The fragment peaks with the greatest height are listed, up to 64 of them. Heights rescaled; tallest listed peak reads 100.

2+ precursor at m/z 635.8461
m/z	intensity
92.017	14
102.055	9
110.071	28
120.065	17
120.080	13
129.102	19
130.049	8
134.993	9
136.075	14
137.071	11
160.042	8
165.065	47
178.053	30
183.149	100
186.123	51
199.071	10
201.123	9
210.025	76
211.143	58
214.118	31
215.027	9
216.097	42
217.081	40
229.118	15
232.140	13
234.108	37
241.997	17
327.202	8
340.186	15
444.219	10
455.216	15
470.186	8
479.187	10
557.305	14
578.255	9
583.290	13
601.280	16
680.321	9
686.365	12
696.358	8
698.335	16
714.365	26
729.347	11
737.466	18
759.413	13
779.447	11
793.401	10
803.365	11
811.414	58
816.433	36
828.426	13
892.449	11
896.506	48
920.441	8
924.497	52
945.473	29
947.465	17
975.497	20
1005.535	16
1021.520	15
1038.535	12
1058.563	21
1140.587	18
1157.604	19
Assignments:
120.065 → y1 +T
234.108 → y2 +N
947.465 → y8
1157.604 → y10 +PI
211.143 → b2 +IP
811.414 → b7
924.497 → b8 +L
102.055 → y1-H2O
216.097 → y2-H2O
217.081 → y2-NH3
686.365 → y6-NH3
1140.587 → y10-NH3
340.186 → b6-NH3^2
793.401 → b7-H2O
183.149 → a2
896.506 → a8
698.335 → int(PIEDKD)
Candidates, best first:
1. IPIEDKDLINT	99%
Formula: C56H95N13O20
Backbone bonds with an ion: 7 of 10
Peptide ends: one end was not made by the enzyme

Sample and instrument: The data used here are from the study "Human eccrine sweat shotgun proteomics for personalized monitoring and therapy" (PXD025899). The material is from Homo sapiens. Recorded for this sample: material: eccrine sweat; clinical group: healthy. The digestion used trypsin. For these measurements the instrument was Q Exactive Plus. Multiply charged fragments may be listed at their singly charged m/z, since the data were charge-deconvoluted.